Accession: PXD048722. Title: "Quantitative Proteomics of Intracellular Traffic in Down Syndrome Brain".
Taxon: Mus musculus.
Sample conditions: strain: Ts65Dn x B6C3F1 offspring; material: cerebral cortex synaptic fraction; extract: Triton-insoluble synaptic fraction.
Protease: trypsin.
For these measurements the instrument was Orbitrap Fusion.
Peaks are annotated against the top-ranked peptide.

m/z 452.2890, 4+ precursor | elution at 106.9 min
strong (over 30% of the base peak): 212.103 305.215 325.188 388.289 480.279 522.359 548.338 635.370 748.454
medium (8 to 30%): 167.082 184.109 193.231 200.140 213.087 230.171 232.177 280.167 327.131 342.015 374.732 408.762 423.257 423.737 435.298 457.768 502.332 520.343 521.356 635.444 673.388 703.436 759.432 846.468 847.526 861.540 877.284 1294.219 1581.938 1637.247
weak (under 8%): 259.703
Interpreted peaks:
  305.215 intact tag
  325.188 internal PNI
  327.131 internal DPN
  374.732 b4++
  423.257 b5++
  480.279 b6++
  522.359 y2+
  635.370 internal SK[TMTpro]D
  635.444 y3+
  748.454 b4+
  759.432 internal K[TMTpro]DPN
Likeliest peptide: LSK[TMTpro]DPNIVIAK[TMTpro] (confidence 99%)
Calculated monoisotopic mass: 1805.1272 Da | Error: -0.1 ppm | Share of listed intensity explained: 49% | Bond coverage: 5 of 10 | Observed mass: 1805.127 Da